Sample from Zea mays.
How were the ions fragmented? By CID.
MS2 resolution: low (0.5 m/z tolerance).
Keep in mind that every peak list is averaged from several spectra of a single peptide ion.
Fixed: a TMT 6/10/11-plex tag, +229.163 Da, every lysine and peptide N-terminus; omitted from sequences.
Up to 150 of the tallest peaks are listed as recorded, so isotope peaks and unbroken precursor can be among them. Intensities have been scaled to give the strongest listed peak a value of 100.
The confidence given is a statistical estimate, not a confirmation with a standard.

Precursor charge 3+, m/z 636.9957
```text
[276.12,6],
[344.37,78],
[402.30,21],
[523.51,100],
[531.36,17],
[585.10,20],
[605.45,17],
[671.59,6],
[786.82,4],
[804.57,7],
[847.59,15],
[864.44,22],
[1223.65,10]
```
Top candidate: RFDSEVSGDREVQR
P(correct): 0.90
Close rivals: none close
Modifications: only the fixed ones | Share of listed intensity explained: 78% | Order not fixed by the main ion series: R1-E5, V6-D9, V12-R14
Annotated peaks: 523.51 [y9++], 344.37 [y5++], 864.44 [b5], 402.30 [y3], 531.36 [y4], 847.59 [b5-NH3]